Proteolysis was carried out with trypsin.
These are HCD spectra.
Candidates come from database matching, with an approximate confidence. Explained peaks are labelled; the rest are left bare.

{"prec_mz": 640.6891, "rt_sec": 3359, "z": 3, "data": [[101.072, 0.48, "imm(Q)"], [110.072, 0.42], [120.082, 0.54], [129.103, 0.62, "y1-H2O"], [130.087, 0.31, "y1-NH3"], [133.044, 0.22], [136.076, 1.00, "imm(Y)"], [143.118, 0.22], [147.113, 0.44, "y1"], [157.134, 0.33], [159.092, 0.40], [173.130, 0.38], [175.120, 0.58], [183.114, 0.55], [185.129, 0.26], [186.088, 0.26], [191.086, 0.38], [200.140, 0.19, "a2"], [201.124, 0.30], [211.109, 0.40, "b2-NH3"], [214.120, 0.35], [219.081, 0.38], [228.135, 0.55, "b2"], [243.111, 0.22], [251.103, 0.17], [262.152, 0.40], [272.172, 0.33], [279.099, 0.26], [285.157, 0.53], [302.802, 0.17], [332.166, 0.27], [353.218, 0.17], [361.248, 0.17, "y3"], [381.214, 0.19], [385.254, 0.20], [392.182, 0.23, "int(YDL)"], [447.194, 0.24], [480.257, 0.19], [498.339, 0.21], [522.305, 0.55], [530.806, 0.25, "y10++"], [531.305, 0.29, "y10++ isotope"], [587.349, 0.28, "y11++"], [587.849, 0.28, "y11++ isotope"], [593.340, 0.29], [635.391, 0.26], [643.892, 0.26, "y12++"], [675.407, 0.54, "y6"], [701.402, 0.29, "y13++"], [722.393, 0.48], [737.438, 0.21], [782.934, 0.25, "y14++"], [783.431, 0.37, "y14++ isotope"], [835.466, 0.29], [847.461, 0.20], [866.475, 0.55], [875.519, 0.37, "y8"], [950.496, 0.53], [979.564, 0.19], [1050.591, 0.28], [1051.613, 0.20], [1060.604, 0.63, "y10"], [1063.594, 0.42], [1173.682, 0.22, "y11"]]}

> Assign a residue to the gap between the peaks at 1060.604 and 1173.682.
Here the gap is 113.078, a match for leucine or isoleucine (L/I) with its residue mass of 113.084.

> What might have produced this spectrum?
LNQYDLLGQSIGKETIK
Match confidence: secure, 99%
Alternative assignments: none close

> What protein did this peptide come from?
Gamma-aminobutyric acid receptor subunit alpha-2 (Gabra2, P26048, Mus musculus), residues 215 to 231; number of other genes with the same peptide: 2.

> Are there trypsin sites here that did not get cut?
1, after K13.

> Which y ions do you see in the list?
y1, y3, y6, y8, y10, y11, y12, y13 and y14.

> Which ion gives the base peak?
Assignment for m/z 136.076: imm(Y), i.e. the immonium ion of tyrosine.